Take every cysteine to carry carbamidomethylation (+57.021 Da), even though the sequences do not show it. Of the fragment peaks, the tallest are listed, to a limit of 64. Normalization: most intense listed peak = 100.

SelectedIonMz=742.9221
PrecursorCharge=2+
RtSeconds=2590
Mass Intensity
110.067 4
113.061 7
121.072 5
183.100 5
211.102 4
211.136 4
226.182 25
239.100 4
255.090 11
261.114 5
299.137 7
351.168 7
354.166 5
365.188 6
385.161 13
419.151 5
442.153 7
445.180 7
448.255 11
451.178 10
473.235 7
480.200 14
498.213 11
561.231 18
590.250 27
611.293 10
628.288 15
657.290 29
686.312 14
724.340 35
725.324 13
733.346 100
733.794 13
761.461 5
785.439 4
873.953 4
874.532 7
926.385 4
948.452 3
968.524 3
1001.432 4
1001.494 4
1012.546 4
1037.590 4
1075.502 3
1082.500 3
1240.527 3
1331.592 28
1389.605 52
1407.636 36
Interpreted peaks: b5-18 (480.200); b5 (498.213); y4 (448.255); b6 (611.293); y8 (874.532); b3 (354.166); y7 (761.461); b10 (1037.590)
Rank 1: [Gln->pyro-Glu]-QLESGLLLVTGPFK (prob. 90%)
Modified residues: cyclisation to pyroglutamate on the N-terminus
Theoretical neutral mass: 1483.8286 Da
Error: +0.7 ppm
Share of listed intensity explained: 11%
Bonds covered: 5 of 13

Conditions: The sample: organism: Physcomitrella patens. The proteins had been digested by trypsin. These spectra were measured on TripleTOF 5600.